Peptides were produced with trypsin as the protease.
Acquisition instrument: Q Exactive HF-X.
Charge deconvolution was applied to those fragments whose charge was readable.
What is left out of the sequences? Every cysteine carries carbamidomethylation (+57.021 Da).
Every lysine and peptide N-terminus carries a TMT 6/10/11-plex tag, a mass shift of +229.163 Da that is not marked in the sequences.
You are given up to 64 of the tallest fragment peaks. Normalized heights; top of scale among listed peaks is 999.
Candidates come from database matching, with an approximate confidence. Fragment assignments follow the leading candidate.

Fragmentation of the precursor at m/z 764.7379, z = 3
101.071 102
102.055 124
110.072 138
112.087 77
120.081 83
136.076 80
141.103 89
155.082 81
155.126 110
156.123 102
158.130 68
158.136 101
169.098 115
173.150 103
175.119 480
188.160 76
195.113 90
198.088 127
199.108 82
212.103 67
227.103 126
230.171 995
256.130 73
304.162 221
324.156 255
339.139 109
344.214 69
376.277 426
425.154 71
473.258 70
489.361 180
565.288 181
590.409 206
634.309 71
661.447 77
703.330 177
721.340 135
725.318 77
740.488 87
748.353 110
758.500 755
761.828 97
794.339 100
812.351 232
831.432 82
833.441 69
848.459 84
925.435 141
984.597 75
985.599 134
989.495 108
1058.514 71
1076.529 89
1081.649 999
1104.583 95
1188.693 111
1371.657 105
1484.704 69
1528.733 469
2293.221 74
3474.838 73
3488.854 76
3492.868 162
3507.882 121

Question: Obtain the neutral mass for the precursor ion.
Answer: The value is 2291.192 Da, the product of (m/z − 1.00728) and 3.

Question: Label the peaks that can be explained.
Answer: 101.071 [immonium Q] | 102.055 [immonium E] | 230.171 [tag ion] | 256.130 [SAP internal] | 324.156 [PPE internal] | 376.277 [y1] | 489.361 [y2] | 565.288 [b3] | 590.409 [y3] | 661.447 [y4] | 725.318 [b4] | 740.488 [y5-H2O] | 748.353 [b5-CH4SO] | 758.500 [y5] | 794.339 [b5-H2O] | 812.351 [b5] | 925.435 [b6] | 984.597 [y7] | 989.495 [b7-CH4SO] | 1076.529 [b8-CH4SO] | 1081.649 [y8]

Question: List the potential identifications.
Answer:
1. TSM(ox)CSIQSAPPEPATLK 0.99

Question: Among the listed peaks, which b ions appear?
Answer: b3, b4, b5 and b6.

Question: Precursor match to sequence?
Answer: Expected m/z 764.7375; deviation +0.5 ppm.

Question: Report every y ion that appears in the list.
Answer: y1, y2, y3, y4, y5, y7 and y8.

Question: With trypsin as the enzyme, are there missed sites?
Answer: There are none.